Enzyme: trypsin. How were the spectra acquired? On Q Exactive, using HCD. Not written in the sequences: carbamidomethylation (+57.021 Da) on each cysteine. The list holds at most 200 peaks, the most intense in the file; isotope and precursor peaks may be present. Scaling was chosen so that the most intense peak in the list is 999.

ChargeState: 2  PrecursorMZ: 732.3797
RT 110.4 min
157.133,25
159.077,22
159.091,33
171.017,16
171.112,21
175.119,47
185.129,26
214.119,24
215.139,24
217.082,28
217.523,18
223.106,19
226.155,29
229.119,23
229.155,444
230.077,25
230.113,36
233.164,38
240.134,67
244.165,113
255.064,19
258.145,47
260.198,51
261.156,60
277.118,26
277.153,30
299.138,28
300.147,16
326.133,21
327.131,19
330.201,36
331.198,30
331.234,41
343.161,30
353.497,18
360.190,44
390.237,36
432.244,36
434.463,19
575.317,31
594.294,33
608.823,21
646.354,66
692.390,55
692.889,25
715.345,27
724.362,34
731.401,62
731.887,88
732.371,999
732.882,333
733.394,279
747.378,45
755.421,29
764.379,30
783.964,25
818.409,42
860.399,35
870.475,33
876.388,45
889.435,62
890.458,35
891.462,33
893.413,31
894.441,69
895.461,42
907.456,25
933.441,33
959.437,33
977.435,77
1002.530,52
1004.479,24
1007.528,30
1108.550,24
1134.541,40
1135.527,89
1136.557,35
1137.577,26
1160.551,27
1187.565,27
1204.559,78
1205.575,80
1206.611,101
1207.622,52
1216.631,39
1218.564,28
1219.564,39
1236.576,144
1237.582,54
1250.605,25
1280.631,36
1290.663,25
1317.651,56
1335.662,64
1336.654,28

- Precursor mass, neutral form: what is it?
  Multiplying (m/z − 1.00728) by 2 gives a neutral mass of 1462.745 Da.

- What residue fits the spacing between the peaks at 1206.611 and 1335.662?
  The gap equals 129.051 and corresponds to glutamate (E), which has a residue mass of 129.043.

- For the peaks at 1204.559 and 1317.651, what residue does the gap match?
  The gap comes to 113.092. The residue that fits is leucine or isoleucine (L/I), residue mass 113.084.

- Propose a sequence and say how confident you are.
  KEGFIQDWEALK
Certainty: almost certain, 99%

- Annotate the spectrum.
  y10 = 1206.611, b10 = 1204.559, b2-H2O = 240.134, y5 = 646.354, y11 = 1335.662, y7 = 889.435, b11 = 1317.651, y8 = 1002.530, y10 isotope = 1207.622, y2 = 260.198, b2 = 258.145, b7 = 818.409, y3 = 331.234, immonium W = 159.091, b5 = 575.317, b8 = 1004.479

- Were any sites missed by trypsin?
  Yes, 1; the enzyme did not cut after K1.

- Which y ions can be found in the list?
  y2, y3, y5, y7, y8, y10 and y11.

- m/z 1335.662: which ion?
  At m/z 1335.662 the ion is y11, which denotes the last 11 residues (EGFIQDWEALK), charge 1+.